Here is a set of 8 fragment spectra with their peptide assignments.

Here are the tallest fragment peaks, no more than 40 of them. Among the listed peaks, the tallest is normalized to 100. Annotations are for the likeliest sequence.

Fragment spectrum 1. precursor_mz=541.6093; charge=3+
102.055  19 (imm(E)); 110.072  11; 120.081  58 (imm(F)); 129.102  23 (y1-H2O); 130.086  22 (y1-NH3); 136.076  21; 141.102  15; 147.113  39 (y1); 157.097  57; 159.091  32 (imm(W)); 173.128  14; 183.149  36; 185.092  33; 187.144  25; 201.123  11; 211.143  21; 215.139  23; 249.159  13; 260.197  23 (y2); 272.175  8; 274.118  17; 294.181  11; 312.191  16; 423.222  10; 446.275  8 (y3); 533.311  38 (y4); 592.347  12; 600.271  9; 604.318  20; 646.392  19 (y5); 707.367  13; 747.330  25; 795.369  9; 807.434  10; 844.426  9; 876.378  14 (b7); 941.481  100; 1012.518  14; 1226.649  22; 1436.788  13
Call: FNRDVDETISWIK, 0.99
Observed mass: 1621.806 Da | Residues the ladder does not order: F1-E7

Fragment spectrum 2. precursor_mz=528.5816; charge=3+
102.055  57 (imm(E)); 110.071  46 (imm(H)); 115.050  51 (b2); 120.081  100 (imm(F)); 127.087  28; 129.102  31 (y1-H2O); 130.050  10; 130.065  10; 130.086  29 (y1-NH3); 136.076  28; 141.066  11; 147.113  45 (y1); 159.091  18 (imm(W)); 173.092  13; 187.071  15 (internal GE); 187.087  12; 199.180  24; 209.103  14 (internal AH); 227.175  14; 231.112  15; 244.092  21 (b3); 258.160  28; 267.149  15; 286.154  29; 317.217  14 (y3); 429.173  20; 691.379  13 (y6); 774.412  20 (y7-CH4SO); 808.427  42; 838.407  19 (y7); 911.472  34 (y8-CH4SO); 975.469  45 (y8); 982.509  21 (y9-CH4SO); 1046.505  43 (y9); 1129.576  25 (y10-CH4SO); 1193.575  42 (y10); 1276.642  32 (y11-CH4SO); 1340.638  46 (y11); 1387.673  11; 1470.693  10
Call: GGEFFAHM[+15.9949]TSWGLK, 0.99
Observed mass: 1582.723 Da | Residues the ladder does not order: T9-W11, G12-L13

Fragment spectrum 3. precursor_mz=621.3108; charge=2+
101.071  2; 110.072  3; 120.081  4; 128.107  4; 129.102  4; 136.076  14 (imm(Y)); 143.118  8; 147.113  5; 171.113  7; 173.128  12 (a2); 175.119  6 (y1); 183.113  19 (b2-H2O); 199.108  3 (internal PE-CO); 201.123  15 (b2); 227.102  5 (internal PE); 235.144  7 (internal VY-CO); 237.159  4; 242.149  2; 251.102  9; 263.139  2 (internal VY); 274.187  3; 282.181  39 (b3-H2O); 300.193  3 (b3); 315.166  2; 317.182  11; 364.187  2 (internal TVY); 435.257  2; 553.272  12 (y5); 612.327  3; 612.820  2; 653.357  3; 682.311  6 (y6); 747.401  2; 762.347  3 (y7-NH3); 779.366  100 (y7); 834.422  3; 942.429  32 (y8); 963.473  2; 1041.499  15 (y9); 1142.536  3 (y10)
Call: VTVYPEYASGR, 0.99
Observed mass: 1240.607 Da | Residues the ladder does not order: Y7-G10

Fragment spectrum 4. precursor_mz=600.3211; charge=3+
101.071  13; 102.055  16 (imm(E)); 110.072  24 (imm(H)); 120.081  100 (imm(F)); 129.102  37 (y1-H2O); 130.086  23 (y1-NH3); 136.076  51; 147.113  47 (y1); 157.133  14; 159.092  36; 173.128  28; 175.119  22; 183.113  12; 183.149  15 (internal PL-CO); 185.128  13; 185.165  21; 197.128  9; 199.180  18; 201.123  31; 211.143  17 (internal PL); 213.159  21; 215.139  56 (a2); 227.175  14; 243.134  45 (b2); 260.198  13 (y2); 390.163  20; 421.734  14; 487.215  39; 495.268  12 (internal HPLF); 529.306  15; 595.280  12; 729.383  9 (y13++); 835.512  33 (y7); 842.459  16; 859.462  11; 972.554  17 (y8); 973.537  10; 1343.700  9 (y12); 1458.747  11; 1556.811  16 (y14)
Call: LEVNGENAHPLFAFLK, 0.90
Observed mass: 1797.941 Da | Residues the ladder does not order: L1-E2, G5-A8, P10-F14

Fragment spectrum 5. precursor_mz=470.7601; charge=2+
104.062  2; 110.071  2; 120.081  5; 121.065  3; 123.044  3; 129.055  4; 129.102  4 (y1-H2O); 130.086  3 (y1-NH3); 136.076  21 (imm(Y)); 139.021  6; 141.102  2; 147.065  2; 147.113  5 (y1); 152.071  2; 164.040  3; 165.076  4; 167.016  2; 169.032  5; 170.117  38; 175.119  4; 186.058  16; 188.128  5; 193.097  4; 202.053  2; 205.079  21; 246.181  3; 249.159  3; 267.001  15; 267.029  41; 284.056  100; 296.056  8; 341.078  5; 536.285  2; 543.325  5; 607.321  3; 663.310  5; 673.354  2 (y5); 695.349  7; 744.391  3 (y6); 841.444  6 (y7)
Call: VPAYLSYK, 0.90
Observed mass: 939.506 Da | Residues the ladder does not order: Y4-Y7

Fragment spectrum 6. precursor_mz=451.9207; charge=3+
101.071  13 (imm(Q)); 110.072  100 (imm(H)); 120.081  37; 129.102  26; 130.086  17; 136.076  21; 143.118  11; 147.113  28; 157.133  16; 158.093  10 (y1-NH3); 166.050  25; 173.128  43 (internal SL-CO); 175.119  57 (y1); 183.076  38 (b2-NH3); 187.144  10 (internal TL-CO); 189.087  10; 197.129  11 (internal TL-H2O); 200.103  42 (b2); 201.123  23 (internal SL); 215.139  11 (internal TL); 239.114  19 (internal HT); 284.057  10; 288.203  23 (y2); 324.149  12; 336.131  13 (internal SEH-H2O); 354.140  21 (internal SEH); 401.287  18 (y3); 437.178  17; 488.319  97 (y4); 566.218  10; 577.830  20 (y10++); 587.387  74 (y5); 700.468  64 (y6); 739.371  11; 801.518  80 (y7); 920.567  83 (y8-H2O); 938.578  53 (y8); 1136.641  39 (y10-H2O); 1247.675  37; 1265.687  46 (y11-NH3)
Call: AQSEHTLVSLLR, 0.99
Observed mass: 1352.740 Da | Residues the ladder does not order: A1-Q2, S3-E4

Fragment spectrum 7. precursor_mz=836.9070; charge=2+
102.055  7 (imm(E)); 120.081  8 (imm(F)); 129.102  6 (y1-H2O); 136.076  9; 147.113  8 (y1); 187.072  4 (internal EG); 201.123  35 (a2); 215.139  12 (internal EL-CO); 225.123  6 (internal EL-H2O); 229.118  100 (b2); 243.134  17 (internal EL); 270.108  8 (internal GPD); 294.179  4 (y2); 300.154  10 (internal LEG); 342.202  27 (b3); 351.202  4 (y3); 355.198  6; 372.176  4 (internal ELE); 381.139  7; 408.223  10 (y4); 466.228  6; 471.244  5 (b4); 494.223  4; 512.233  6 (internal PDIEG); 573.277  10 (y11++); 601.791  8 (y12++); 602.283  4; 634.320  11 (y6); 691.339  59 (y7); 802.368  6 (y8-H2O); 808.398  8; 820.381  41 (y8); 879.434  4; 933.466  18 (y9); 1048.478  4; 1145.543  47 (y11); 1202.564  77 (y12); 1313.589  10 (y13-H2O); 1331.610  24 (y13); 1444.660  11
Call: VELEGPDIEGPEGGFK, 0.99
Observed mass: 1671.799 Da | Residues the ladder does not order: V1-E2, P6-D7, P11-E12

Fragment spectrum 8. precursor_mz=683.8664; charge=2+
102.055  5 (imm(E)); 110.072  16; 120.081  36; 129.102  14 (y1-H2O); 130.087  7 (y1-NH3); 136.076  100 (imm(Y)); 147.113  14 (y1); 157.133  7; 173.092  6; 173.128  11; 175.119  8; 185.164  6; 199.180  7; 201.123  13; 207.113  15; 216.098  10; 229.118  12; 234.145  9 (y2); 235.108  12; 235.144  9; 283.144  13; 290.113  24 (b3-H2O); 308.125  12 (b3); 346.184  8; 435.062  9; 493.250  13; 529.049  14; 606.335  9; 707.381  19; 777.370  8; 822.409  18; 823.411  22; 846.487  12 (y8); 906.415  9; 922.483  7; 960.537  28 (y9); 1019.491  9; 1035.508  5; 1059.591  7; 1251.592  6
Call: GSYVNGELSLLSK, 0.90
Observed mass: 1365.718 Da | Residues the ladder does not order: G1-Y3, G6-L11

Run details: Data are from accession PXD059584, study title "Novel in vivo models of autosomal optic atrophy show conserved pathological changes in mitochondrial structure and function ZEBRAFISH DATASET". The sample comes from Danio rerio. Cleaved with trypsin. Mass spectrometer: Q Exactive. The peak lists were processed by MaxQuant, which moves fragments of known charge to their 1+ m/z.